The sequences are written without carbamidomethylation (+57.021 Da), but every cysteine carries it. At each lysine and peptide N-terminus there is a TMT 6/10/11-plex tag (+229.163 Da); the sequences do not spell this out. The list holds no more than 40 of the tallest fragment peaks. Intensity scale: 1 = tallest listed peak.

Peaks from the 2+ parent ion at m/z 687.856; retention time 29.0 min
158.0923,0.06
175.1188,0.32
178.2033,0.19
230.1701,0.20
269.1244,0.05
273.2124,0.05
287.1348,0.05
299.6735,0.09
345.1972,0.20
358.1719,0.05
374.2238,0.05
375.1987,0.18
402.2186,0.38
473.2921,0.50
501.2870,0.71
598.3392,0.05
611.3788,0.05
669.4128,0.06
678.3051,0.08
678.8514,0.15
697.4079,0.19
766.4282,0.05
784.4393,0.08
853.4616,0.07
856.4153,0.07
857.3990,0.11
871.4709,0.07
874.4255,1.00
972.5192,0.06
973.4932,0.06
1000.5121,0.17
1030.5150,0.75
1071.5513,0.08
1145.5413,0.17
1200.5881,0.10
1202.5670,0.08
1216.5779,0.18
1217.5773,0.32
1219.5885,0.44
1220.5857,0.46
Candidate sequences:
#1 DGVPVSSEAER - near certain
Mods: only the fixed ones | Theoretical neutral mass: 1373.6990 Da | Share of listed intensity explained: 74% | Cleavages seen: 10 of 10 | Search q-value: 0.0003 | Source protein: Endoplasmic reticulum-Golgi intermediate compartment protein 3 (Ergic3, Q9CQE7) | Organism: Mus musculus | Residues whose order the peaks leave open: none
Marked peaks:
158.0923  y1-NH3
175.1188  y1
230.1701  intact tag
287.1348  y2-NH3
345.1972  b1
358.1719  y3-NH3
374.2238  a2
375.1987  y3
402.2186  b2
473.2921  a3
501.2870  b3
598.3392  b4
669.4128  a5
678.3051  y6
678.8514  precursor-H2O++
697.4079  b5
766.4282  b6-H2O
784.4393  b6
853.4616  b7-H2O
856.4153  y8-H2O
857.3990  y8-NH3
871.4709  b7
874.4255  y8
972.5192  a8
973.4932  y9
1000.5121  b8
1030.5150  y10
1071.5513  b9
1200.5881  b10

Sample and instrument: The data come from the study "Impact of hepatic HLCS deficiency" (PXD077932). Sample species: Mus musculus. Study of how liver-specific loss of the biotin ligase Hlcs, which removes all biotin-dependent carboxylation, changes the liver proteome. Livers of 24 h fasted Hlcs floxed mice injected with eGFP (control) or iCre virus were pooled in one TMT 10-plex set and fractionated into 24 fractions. Sample conditions: run type: fraction series; material: liver; genotype: Hlcs floxed; time: 24 h fasted; tmt mix: eGFP-injected control and iCre-injected Hlcs liver knockout; fraction: 15. Digested with trypsin. Mass spectrometer Orbitrap Fusion Lumos, fragmentation HCD.